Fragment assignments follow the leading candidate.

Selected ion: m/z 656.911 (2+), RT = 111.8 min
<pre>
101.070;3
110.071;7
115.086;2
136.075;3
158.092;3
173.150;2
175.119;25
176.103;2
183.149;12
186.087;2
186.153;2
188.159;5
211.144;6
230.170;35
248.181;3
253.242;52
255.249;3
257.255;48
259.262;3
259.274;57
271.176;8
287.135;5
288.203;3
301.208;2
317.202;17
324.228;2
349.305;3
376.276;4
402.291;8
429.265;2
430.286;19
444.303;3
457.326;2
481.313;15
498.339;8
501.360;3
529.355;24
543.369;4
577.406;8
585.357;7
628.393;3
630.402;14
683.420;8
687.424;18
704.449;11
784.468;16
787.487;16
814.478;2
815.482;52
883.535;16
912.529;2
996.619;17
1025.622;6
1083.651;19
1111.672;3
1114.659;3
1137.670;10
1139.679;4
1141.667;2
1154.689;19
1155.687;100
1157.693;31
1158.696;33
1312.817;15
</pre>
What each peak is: y1 at 175.119 | y2 at 288.203 | y4 at 498.339 | y6 at 683.420 | y7 at 784.468 | y8 at 883.535 | y9 at 996.619 | b1 at 317.202 | b2 at 430.286 | b3 at 529.355 | b4 at 630.402 | b5 at 687.424 | b6 at 815.482 | b7 at 912.529 | b8 at 1025.622 | y1-NH3 at 158.092 | y2-NH3 at 271.176 | y4-NH3 at 481.313 | a2 at 402.291 | a3 at 501.360 | a6 at 787.487 | p at 1312.817 | int(TGQ) at 287.135 | int(PIL) at 324.228 | imm(Q) at 101.070 | tag ion at 230.170
Call: (tmt)-SLVTGQPILR [99%]
Modified residues: a TMT 6/10/11-plex tag on the N-terminus | Chemical formula: C56[13C]4H106N15[15N]O16 | Cleavages seen: 9 of 9 | Protein match: Androglobin (MGAL_10B065436, A0A8B6EPP0) | Protein's organism: Mytilus galloprovincialis | Residues the ladder does not order: none

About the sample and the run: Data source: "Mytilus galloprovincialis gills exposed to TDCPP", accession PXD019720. The sample was taken from Mytilus galloprovincialis. The sample: run type: fraction series; material: gills; mixed conditions: control, solvent control (acetone) and TDCPP 10 µg/L at 7 and 28 days; extract: high pH reversed-phase peptide fraction; fraction: fraction 7. The peptides result from digestion with trypsin. Spectra were acquired on LTQ Orbitrap Elite.